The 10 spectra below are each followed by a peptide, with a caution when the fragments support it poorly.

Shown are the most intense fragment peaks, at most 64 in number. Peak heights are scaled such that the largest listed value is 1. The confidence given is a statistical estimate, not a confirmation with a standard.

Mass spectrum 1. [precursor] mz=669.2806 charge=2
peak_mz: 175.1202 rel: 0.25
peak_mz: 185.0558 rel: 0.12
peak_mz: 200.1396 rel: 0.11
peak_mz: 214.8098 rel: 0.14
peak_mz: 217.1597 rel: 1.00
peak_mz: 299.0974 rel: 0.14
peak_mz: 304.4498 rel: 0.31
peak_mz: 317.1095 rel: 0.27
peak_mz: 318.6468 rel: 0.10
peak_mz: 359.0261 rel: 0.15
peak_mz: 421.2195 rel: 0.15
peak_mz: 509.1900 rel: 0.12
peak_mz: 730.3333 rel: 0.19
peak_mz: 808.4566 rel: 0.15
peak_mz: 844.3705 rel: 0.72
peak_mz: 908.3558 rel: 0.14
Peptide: DSNINGHDYM(ox)R
Reliability: 90%
Measured neutral mass: 1336.547 Da
Stretches of unproven order: D1-N3, N5-M10
Peak annotations:
175.1202: y1
908.3558: y7
317.1095: b3
421.2195: y3-CH4SO
844.3705: y7-CH4SO
185.0558: b2-H2O
299.0974: b3-H2O

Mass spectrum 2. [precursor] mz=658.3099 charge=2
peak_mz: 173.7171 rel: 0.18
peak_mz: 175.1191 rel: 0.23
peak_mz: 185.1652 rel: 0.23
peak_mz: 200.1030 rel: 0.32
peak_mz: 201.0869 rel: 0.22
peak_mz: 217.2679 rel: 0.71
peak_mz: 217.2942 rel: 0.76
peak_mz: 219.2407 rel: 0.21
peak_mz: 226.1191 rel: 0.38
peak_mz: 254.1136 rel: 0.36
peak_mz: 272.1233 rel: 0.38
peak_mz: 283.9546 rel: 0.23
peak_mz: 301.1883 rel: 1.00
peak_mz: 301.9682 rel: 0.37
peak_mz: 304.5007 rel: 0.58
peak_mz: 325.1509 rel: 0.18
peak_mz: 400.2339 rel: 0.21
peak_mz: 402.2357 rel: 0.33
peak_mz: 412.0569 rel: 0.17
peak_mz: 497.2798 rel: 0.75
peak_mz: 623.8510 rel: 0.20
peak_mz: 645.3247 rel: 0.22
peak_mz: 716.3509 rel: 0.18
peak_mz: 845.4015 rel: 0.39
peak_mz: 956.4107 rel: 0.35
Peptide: EAAAQEAGADTPGK
Reliability: 99%
Measured neutral mass: 1314.605 Da
Stretches of unproven order: E1-A2, A4-Q5, G8-D10, P12-K14
Peak annotations:
301.1883: y3
402.2357: y4
645.3247: y7
716.3509: y8
845.4015: y9
201.0869: b2
272.1233: b3
254.1136: b3-H2O
325.1509: b4-H2O
200.1030: int AGA

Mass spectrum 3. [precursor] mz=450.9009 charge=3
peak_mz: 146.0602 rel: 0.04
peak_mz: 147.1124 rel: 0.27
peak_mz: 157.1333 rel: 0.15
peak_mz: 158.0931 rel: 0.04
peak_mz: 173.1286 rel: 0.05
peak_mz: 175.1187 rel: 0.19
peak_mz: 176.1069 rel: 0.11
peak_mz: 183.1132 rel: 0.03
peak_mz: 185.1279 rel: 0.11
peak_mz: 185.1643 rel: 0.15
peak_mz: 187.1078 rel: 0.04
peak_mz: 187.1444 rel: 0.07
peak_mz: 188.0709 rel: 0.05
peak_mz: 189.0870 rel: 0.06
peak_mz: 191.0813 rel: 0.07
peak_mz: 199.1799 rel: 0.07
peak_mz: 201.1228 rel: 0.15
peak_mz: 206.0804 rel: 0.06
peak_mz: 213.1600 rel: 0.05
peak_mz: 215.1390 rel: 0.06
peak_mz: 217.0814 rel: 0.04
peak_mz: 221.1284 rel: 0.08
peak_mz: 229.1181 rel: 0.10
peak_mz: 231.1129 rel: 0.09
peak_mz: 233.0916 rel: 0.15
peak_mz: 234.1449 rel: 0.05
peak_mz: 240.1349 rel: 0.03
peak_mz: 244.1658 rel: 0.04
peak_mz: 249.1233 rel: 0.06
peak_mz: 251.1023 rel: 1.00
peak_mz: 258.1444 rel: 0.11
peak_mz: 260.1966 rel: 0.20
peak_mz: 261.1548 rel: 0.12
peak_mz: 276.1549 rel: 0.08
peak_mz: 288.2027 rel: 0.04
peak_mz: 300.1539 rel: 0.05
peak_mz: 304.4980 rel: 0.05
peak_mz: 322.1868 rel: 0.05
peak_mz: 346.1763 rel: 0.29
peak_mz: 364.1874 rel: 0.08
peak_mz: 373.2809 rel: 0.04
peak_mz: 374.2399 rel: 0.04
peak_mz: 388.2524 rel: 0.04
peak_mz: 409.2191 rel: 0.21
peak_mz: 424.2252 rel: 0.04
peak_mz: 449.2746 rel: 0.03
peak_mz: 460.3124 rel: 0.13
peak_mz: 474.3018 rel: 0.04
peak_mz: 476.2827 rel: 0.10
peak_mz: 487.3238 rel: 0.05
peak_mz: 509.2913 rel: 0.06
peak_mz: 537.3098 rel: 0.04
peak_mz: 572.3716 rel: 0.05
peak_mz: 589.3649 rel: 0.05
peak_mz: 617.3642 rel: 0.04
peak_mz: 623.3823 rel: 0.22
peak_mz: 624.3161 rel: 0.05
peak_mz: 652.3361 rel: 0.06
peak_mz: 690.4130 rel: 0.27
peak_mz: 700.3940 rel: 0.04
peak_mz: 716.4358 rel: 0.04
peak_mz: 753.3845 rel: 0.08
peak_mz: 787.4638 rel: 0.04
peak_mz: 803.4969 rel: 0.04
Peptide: SIYIM(ox)FRYNK
Reliability: 99%
Measured neutral mass: 1349.681 Da
Stretches of unproven order: S1-I2, I4-M5, F6-R7
Peak annotations:
147.1124: y1
261.1548: y2
424.2252: y3
201.1228: b2
364.1874: b3
624.3161: b5
183.1132: b2-H2O
346.1763: b3-H2O
173.1286: a2

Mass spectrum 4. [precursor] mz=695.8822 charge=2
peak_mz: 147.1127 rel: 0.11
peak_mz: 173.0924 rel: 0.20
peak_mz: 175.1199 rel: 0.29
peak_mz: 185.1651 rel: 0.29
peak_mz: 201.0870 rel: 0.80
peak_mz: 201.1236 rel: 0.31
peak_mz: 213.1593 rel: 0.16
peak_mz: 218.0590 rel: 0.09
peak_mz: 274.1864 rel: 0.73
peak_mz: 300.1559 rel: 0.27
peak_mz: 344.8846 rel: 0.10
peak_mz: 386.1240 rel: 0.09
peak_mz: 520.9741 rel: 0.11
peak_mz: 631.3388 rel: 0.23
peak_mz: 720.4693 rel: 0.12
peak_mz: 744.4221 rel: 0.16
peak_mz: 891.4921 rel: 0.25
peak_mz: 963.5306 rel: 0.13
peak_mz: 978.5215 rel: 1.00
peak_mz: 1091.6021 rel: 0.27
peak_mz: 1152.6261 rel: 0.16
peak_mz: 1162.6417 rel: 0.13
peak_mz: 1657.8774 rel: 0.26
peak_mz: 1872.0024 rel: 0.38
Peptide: AEVLSFILEDVR
Reliability: 99%
Measured neutral mass: 1389.750 Da
Stretches of unproven order: A1-E2, L8-D10
Peak annotations:
175.1199: y1
274.1864: y2
631.3388: y5
744.4221: y6
891.4921: y7
978.5215: y8
1091.6021: y9
201.0870: b2
300.1559: b3
173.0924: a2
185.1651: int VL-CO
201.1236: int LS
213.1593: int VL

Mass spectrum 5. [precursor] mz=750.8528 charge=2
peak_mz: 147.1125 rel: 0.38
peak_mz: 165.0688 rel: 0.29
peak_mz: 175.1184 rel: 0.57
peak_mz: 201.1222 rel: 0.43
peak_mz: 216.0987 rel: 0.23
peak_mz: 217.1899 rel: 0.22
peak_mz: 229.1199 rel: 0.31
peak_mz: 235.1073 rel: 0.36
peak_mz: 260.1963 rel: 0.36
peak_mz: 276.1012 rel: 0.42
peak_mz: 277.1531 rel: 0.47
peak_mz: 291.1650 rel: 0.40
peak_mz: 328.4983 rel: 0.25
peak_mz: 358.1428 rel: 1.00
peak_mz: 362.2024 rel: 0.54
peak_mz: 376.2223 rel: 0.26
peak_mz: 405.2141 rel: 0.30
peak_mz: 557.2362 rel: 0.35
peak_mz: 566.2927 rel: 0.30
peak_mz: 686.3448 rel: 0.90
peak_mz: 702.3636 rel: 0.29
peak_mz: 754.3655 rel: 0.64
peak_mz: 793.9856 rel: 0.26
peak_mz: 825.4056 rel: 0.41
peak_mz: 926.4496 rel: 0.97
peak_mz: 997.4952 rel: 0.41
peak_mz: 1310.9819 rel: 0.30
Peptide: EVM(ox)QATATSGFASGK
Reliability: 99%
Measured neutral mass: 1499.691 Da
Stretches of unproven order: E1-V2, M3-Q4, T8-S9, G10-F11, S13-G14
Peak annotations:
147.1125: y1
291.1650: y3
362.2024: y4
566.2927: y6
754.3655: y8
825.4056: y9
926.4496: y10
997.4952: y11
229.1199: b2
358.1428: b3-H2O
557.2362: b5-H2O
201.1222: a2
216.0987: int ASG
276.1012: int M(ox)Q

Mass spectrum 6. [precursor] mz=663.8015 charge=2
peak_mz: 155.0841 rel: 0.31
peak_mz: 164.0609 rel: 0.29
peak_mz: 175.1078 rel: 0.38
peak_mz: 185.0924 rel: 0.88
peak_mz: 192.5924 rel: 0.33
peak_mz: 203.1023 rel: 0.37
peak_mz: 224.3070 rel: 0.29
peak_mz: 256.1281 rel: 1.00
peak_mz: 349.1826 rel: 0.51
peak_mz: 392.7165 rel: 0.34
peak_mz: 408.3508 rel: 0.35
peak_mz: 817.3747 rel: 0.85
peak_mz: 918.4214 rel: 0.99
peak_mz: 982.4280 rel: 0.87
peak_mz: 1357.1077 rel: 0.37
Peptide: TTAATGM(ox)NDVSSR
Reliability: 90%
Measured neutral mass: 1325.588 Da
Stretches of unproven order: T5-V10, S11-R13
Peak annotations:
349.1826: y3
982.4280: y9
203.1023: b2
817.3747: y8-CH4SO
918.4214: y9-CH4SO
185.0924: b2-H2O
256.1281: b3-H2O
175.1078: a2

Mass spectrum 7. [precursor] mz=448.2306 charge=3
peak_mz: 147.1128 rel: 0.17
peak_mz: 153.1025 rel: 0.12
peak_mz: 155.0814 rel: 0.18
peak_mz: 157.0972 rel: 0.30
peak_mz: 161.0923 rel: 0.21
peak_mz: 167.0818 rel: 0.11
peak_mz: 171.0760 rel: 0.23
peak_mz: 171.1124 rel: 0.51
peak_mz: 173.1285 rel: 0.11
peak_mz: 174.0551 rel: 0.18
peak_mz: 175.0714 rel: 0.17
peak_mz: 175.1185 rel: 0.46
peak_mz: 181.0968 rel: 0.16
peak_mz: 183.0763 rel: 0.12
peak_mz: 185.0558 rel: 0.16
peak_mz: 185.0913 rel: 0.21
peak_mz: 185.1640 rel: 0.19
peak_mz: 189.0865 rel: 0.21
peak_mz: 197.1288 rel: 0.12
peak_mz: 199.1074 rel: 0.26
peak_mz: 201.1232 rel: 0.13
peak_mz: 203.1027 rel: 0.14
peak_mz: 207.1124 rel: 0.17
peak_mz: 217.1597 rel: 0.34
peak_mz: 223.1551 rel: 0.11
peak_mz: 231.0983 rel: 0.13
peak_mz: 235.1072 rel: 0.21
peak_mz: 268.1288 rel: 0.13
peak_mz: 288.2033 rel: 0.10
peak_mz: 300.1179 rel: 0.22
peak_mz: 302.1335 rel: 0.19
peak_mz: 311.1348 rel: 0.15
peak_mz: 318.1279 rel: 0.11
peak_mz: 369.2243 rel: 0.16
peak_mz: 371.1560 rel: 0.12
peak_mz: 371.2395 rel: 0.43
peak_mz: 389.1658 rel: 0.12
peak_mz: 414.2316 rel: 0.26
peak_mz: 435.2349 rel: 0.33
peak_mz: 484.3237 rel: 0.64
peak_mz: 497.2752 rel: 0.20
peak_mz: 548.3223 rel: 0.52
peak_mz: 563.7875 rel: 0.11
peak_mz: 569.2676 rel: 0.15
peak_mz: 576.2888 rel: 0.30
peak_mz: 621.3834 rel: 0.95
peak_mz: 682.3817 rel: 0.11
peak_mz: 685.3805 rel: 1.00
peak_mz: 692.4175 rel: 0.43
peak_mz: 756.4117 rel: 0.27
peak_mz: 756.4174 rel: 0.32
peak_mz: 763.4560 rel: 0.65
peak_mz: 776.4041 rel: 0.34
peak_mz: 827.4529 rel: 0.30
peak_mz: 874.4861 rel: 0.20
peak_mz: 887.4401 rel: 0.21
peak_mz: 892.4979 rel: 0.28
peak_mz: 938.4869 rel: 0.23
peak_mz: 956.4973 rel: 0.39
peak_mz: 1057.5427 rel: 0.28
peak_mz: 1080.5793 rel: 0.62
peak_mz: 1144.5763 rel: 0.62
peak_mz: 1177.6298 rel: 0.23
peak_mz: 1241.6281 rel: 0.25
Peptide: TPSTEAAHIM(ox)LR
Reliability: 99%
Measured neutral mass: 1341.670 Da
Stretches of unproven order: none
Peak annotations:
175.1185: y1
288.2033: y2
435.2349: y3
548.3223: y4
685.3805: y5
756.4174: y6
827.4529: y7
414.2316: y7²⁺
956.4973: y8
1057.5427: y9
1144.5763: y10
1241.6281: y11
199.1074: b2
371.2395: y3-CH4SO
484.3237: y4-CH4SO
621.3834: y5-CH4SO
692.4175: y6-CH4SO
763.4560: y7-CH4SO
892.4979: y8-CH4SO
938.4869: y8-H2O
1080.5793: y10-CH4SO
563.7875: y10-H2O²⁺
1177.6298: y11-CH4SO
181.0968: b2-H2O
268.1288: b3-H2O
171.1124: a2
300.1179: int STE-H2O
302.1335: int TEA
318.1279: int STE
389.1658: int STEA

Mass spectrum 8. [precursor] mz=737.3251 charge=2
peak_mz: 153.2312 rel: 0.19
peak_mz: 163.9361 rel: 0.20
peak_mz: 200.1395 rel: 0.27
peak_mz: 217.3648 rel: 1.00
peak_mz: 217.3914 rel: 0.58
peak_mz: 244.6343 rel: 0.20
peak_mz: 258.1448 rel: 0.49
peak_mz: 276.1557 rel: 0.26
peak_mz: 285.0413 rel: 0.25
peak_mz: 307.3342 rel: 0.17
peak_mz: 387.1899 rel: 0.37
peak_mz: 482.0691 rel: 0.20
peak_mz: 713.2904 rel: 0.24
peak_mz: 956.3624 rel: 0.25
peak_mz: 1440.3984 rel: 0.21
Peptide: SGESNTHQDIEEK
Reliability: 90%
Measured neutral mass: 1472.636 Da
Stretches of unproven order: S1-H7, Q8-D9, I10-E11, E12-K13
Peak annotations:
276.1557: y2
713.2904: b7
956.3624: b9
258.1448: y2-H2O
387.1899: y3-H2O

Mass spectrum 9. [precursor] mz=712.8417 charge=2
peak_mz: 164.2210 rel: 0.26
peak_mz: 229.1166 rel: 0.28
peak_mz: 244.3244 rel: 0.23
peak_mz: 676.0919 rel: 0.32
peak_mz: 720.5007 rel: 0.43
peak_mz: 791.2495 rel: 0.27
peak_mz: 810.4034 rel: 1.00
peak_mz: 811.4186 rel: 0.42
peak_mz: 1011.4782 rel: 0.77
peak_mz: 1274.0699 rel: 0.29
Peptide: VENAGGSPSPEPAGR
Reliability: 60%
Measured neutral mass: 1423.669 Da
Peak annotations:
810.4034: y8
1011.4782: y11
229.1166: b2

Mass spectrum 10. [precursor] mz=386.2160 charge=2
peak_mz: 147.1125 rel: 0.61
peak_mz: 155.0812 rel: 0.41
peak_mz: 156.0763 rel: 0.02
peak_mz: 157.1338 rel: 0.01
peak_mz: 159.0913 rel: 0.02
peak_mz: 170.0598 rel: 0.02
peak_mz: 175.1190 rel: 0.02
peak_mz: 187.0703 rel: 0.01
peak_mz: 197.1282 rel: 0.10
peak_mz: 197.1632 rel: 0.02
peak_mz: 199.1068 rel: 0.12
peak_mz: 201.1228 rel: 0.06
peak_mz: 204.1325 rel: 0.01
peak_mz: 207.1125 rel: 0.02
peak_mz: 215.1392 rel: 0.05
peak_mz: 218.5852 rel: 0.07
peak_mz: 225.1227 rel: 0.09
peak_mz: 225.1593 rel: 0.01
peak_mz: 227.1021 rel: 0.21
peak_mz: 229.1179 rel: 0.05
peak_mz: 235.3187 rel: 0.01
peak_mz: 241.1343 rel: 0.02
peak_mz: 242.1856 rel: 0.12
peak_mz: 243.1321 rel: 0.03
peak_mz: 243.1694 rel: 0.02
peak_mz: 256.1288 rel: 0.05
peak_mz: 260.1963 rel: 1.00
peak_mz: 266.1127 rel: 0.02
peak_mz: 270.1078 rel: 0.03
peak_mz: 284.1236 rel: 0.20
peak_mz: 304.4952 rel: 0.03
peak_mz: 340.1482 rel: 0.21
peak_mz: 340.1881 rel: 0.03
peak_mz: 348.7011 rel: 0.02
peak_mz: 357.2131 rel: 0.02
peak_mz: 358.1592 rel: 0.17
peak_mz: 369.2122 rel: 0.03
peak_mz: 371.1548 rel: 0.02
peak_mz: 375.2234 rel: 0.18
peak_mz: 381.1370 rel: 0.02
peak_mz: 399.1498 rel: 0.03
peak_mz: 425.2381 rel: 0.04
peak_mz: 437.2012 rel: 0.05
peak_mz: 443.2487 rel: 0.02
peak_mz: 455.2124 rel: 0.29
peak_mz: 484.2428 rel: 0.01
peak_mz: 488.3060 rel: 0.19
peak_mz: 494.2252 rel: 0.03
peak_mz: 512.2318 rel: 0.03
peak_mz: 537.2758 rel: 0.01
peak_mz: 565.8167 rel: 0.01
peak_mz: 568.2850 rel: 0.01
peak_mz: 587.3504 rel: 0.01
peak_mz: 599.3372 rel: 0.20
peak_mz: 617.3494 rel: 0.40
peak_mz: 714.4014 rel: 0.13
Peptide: GPEIDIK
Reliability: 99%
Measured neutral mass: 770.417 Da
Stretches of unproven order: none
Peak annotations:
147.1125: y1
260.1963: y2
375.2234: y3
488.3060: y4
617.3494: y5
714.4014: y6
155.0812: b2
284.1236: b3
512.2318: b5
242.1856: y2-H2O
243.1694: y2-NH3
357.2131: y3-H2O
599.3372: y5-H2O
348.7011: y6-H2O²⁺
266.1127: b3-H2O
494.2252: b5-H2O
256.1288: a3
484.2428: a5
199.1068: int PE-CO
201.1228: int ID-CO
215.1392: int EI-CO
225.1227: int EI-H2O
227.1021: int PE
229.1179: int ID
243.1321: int EI
340.1482: int EID-H2O
340.1881: int PEI
358.1592: int EID
455.2124: int PEID

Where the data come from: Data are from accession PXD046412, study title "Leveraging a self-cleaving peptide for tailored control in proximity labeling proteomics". Source species: Homo sapiens. The study tests a T2A self-cleaving peptide and a non-cleavable mutant as matched controls for TurboID proximity labeling, so that the protein of interest is present in both experimental and control setups. It is applied to find interactors of the glucocorticoid receptor and the SARS-CoV-2 nucleocapsid and NSP7 proteins in doxycycline-inducible human cells. The proteins had been digested by trypsin. Recorded on Q Exactive HF. Charge deconvolution was applied to those fragments whose charge was readable.